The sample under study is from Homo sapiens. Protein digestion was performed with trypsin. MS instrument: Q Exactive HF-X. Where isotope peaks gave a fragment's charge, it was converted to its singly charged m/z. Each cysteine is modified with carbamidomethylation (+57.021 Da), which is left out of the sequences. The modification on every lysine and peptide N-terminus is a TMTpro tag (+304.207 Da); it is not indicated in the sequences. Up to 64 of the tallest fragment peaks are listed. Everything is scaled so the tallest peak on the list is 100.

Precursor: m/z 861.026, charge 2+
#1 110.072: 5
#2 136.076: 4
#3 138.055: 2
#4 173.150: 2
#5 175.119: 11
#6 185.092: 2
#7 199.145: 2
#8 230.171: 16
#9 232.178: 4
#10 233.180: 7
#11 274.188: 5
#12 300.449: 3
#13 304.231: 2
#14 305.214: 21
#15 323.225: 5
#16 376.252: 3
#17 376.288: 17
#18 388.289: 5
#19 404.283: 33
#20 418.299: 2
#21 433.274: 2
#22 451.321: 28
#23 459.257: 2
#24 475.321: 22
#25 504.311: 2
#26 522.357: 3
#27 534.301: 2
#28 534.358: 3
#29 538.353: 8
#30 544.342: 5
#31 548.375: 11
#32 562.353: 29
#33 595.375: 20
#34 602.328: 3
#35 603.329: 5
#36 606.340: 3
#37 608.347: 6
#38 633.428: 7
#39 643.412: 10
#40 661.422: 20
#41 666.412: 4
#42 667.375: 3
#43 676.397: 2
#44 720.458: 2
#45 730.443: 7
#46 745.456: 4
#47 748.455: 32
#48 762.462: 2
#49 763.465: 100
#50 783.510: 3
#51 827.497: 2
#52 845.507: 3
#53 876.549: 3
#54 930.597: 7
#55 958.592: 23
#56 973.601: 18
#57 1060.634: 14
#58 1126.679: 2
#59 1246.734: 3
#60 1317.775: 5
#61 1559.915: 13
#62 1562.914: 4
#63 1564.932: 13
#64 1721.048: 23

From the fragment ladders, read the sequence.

Precursor m/z 861.026 at 2+ works out to 1720.037 Da neutral mass.

y ions in order from the C-terminus, measured from water plus a proton (19.018):
y1 451.321: +432.303 = K(+304.21)
y2 538.353: +87.032 = S
y3 595.375: +57.022 = G
y4 666.412: +71.037 = A
y5 763.465: +97.053 = P
y6 876.549: +113.084 = L/I
y7 973.601: +97.052 = P
y8 1060.634: +87.033 = S
y10 1246.734: +186.100 = a gap that may be S + V (this step gives no order)
y11 1317.775: +71.041 = A
Delta (MH+ - last y): 403.27 = V with the terminal +304.21

With a proton (1.007) as the starting point, the b ladder from the N-terminus reads:
b1 404.283: +403.276 = V with the terminal +304.21
b2 475.321: +71.038 = A
b3 562.353: +87.032 = S
b4 661.422: +99.069 = V
b5 748.455: +87.033 = S
b6 845.507: +97.052 = P
b7 958.592: +113.085 = L/I
b9 1126.679: +168.087 = a gap that may be A + P (this step gives no order)
Interval from the last b ion to the full peptide (MH+ less H2O): 576.36 = a gap, left open

Result: VASVSPIPAGSK, 1720.038 Da (calculated). The steps do not tell L from I, so the letters chosen there are not shown by the ladders.

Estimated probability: 0.99
Interpreted peaks:
- 185.092: int SP
- 305.214: cleaved tag
- 376.288: a1
- 404.283: b1
- 451.321: y1
- 475.321: b2
- 534.358: a3
- 538.353: y2
- 544.342: b3-H2O
- 562.353: b3
- 595.375: y3
- 633.428: a4
- 643.412: b4-H2O
- 661.422: b4
- 666.412: y4
- 720.458: a5
- 730.443: b5-H2O
- 745.456: y5-H2O
- 748.455: b5
- 763.465: y5
- 827.497: b6-H2O
- 845.507: b6
- 876.549: y6
- 930.597: a7
- 958.592: b7
- 973.601: y7
- 1060.634: y8
- 1126.679: b9
- 1246.734: y10
- 1317.775: y11
- 1721.048: p